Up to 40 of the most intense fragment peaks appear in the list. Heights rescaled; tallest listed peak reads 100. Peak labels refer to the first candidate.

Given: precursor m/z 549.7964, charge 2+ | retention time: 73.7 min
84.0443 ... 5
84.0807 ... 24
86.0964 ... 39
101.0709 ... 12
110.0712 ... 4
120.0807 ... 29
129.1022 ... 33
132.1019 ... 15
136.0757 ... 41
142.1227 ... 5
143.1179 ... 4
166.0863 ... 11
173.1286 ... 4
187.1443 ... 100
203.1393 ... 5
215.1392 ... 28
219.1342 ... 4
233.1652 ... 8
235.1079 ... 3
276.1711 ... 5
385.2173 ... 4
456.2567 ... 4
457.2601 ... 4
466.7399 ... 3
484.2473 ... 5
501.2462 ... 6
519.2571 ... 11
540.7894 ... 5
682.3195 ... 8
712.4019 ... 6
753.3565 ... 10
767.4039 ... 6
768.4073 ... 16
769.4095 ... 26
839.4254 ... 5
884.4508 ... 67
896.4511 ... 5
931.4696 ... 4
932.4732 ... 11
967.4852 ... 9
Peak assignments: y1 +L (132.1019), y2 +A (203.1393), y6 (712.4019), y8 +GD (884.4508), b2 +TI (215.1392), b8 (896.4511), b9 +A (967.4852), b9 2+ (484.2473), a2 (187.1443), parent-H2O 2+ (540.7894), int AY (235.1079), int FK (276.1711), imm K-NH3 (84.0807), imm L/I (86.0964), imm F (120.0807), imm Y (136.0757)
Peptide call: TIGDFKAYAL (90%)
Modifications: none; Molecular formula: C52H79N11O15; Calculated monoisotopic mass: 1097.5757 Da; Precursor mass error: +2.3 ppm; Explained intensity: 65%; Cleavages seen: 4 of 9

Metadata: The sample under study is from Homo sapiens. Recorded for this sample: run type: fraction series; strain: SK-N-MC expressing HLA-A*02:01; material: cells; health: Ewing sarcoma; treatment: interferon gamma; dose: 100 IU/mL; time: 24 h; extract: HLA class I peptides (bb7.2 immunoprecipitation); fraction: 4. The workflow contained no protease digestion step. The instrument in this experiment was Orbitrap Fusion; ions were fragmented by HCD.